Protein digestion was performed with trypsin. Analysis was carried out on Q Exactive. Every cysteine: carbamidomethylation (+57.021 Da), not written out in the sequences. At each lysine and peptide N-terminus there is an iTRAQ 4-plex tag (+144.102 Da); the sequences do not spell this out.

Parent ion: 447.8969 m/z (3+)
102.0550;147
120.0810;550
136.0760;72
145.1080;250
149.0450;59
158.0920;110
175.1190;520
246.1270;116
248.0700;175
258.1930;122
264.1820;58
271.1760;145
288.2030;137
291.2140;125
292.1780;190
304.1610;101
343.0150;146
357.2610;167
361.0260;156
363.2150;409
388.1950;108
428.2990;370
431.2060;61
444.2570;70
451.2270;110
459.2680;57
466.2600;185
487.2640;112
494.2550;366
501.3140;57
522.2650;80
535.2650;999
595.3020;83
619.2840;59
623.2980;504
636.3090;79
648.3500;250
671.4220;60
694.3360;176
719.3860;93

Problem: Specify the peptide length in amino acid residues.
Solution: Residues: 10.

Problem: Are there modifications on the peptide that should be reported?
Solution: The answer is no.

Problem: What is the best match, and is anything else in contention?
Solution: FAMEALSCIR
Posterior probability: 99%

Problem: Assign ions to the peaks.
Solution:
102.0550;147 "immonium E"
120.0810;550 "immonium F"
136.0760;72 "n/a"
145.1080;250 "whole tag"
149.0450;59 "n/a"
158.0920;110 "y1-NH3"
175.1190;520 "y1"
246.1270;116 "n/a"
248.0700;175 "internal SC"
258.1930;122 "n/a"
264.1820;58 "a1"
271.1760;145 "y2-NH3"
288.2030;137 "y2"
291.2140;125 "n/a"
292.1780;190 "b1"
304.1610;101 "n/a"
343.0150;146 "n/a"
357.2610;167 "n/a"
361.0260;156 "n/a"
363.2150;409 "b2"
388.1950;108 "n/a"
428.2990;370 "n/a"
431.2060;61 "y3-NH3"
444.2570;70 "n/a"
451.2270;110 "n/a"
459.2680;57 "n/a"
466.2600;185 "a3"
487.2640;112 "n/a"
494.2550;366 "b3"
501.3140;57 "n/a"
522.2650;80 "n/a"
535.2650;999 "y4"
595.3020;83 "a4"
619.2840;59 "n/a"
623.2980;504 "b4"
636.3090;79 "n/a"
648.3500;250 "y5"
671.4220;60 "n/a"
694.3360;176 "b5"
719.3860;93 "y6"

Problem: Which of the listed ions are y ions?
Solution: y1, y2, y4, y5 and y6.